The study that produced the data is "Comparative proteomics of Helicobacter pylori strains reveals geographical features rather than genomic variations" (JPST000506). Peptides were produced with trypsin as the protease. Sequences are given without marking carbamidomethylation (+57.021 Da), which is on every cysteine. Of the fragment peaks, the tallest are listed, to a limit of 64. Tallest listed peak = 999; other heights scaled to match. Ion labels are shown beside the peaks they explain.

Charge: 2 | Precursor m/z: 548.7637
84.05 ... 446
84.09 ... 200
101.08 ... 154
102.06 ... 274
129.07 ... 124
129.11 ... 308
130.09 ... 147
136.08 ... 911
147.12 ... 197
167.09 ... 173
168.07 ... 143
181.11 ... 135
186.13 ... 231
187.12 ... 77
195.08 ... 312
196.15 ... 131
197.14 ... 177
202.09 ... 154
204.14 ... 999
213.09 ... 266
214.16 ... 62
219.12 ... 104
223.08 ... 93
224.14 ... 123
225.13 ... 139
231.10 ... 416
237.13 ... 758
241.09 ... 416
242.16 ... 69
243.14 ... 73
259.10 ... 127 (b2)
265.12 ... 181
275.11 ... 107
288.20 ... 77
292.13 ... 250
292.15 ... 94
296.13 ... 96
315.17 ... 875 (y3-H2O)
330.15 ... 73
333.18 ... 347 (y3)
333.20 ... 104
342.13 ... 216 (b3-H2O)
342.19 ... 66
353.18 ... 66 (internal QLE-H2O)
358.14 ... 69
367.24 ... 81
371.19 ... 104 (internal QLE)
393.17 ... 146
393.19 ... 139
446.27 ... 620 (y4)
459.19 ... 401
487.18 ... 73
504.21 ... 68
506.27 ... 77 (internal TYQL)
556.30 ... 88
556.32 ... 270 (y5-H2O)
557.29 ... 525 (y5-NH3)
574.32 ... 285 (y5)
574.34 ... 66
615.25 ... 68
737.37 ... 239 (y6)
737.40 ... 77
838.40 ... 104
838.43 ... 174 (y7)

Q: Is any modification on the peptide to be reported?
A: No, none to report.

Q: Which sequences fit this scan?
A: {"EETYQLEGK": "very strong, 99%"}